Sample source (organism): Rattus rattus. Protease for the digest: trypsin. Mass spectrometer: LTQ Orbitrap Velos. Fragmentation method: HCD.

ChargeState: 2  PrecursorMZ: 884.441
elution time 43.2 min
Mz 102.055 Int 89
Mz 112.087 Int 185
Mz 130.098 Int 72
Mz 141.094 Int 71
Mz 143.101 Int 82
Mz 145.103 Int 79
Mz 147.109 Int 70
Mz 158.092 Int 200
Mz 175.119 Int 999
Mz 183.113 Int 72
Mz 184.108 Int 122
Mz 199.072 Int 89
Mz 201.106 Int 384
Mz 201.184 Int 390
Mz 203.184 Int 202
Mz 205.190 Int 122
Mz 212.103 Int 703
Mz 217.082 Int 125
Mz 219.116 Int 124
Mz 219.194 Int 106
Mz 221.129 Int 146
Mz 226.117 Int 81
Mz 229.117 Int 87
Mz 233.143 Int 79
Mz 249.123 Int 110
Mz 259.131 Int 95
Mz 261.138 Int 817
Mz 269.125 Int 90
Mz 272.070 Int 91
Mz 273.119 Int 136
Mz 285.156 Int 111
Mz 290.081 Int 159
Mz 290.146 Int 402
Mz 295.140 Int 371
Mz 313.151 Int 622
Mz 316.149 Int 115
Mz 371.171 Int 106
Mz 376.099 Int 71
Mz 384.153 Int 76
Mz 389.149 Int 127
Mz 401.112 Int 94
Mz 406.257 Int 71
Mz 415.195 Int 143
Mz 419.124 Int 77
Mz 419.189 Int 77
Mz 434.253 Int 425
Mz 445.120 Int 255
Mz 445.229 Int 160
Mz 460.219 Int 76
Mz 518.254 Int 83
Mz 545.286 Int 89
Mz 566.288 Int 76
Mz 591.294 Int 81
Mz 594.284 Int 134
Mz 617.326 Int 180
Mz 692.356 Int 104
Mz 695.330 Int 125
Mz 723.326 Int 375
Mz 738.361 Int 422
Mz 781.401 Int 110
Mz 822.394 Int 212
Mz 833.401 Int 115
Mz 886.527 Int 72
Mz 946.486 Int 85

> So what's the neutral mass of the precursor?
Neutral mass: 1766.867 Da; formula: (m/z − 1.00728) × 2.

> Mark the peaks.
{"y1 +R": 175.119, "y2 +D": 290.146, "y3 +E": 419.189, "y4 +V": 518.254, "y5 +V": 617.326, "y7 +SE": 833.401, "y8 +L": 946.486, "b1 +(itraq8)-E": 434.253, "b2 +C(cam)": 594.284, "b3 +E": 723.326, "b4 +V": 822.394, "y1-NH3": 158.092, "y2-NH3": 273.119, "a1": 406.257, "a2": 566.288, "a3": 695.330, "int SEV": 316.149, "int C(cam)EV": 389.149, "immonium E": 102.055, "immonium R-NH3": 112.087}

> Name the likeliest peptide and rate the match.
1. (itraq8)-EC(cam)EVLSEVVEDR, confident

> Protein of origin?
Serine dehydratase-like (Sdsl, A0A6N3IN21, Rattus norvegicus), residues 244 to 255.

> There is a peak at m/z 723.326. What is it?
m/z 723.326 is assigned as b3, that is, the first 3 residues (ECE), charge 1+.

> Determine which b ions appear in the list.
b1, b2, b3 and b4.